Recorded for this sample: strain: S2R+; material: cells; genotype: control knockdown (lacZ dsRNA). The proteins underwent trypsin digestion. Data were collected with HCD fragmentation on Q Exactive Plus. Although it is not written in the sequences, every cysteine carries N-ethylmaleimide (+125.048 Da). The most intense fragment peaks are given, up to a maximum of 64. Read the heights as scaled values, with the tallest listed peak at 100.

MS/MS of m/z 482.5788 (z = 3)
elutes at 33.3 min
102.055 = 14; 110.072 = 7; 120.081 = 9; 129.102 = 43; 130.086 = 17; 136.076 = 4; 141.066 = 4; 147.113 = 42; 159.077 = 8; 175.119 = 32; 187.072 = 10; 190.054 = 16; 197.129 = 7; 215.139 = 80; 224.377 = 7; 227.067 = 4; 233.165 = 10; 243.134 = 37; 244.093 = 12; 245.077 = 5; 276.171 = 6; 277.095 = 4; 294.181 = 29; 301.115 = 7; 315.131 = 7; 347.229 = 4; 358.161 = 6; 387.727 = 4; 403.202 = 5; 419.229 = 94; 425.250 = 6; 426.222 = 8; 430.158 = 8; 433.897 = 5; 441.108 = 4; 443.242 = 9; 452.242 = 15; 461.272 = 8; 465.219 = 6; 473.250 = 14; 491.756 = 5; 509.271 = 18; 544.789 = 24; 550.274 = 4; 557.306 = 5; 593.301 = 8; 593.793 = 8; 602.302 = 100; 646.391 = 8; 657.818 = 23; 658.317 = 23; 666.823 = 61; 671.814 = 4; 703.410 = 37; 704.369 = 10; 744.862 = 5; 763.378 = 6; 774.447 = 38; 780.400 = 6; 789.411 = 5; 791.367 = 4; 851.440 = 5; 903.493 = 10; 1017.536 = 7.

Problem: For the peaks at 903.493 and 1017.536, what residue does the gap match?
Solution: Taking the difference yields 114.043, in agreement with asparagine (N), residue mass 114.043.

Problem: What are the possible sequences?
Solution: LEDANEAGGKNSIK
Match confidence: confident, 99%

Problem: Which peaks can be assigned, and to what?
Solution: 602.302 is y12^2+; 215.139 is a2; 666.823 is y13^2+; 129.102 is y1-H2O; 147.113 is y1; 774.447 is y8; 243.134 is b2; 703.410 is y7; 544.789 is y11^2+; 658.317 is y13-NH3^2+; 657.818 is y13-H2O^2+; 509.271 is y10^2+; 130.086 is y1-NH3; 102.055 is E immonium; 244.093 is int(NE); 903.493 is y9; 187.072 is int(DA); 443.242 is y9-H2O^2+; 430.158 is int(EDAN); 159.077 is int(DA-CO); 593.793 is y12-NH3^2+; 461.272 is y4; 593.301 is y12-H2O^2+; 646.391 is y6; 1017.536 is y10; 315.131 is int(ANE); 301.115 is int(DAN); 358.161 is b3; 245.077 is int(ED); 387.727 is y8^2+; 227.067 is int(ED-H2O); 347.229 is y3

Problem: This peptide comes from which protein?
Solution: DNA topoisomerase 2 (Top2, P15348), residues 421 to 434.